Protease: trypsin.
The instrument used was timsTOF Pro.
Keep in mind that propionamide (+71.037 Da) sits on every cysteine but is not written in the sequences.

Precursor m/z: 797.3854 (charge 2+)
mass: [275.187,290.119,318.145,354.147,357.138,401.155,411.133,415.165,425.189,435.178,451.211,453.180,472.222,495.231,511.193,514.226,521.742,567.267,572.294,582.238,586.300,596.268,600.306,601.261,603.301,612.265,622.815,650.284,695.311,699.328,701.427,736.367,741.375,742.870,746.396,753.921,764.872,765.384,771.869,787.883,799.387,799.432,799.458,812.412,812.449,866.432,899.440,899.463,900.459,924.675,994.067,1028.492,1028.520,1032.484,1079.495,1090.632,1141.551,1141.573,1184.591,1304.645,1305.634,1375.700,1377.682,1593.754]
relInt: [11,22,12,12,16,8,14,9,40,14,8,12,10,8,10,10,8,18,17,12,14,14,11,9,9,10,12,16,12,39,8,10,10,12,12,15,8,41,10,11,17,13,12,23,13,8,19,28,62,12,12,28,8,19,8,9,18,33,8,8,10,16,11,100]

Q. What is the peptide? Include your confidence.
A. AM[+15.9949]AYLESINCVHR, 99%

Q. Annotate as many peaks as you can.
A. y5 699.328, y6 812.412, y7 899.440, y8 1028.492, y9 1141.573, y10 1304.645, y11 1375.700, b3 290.119, b4 453.180, b6 695.311, parent-CH4SO^2 765.384, parent 1593.754

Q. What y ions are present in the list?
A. y5, y6, y7, y8, y9, y10 and y11.

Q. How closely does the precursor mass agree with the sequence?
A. The deviation from the calculated m/z of 797.3792 is +7.7 ppm.

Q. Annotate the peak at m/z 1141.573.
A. The peak at m/z 1141.573 is y9: the last 9 residues (LESINCVHR), charge 1+.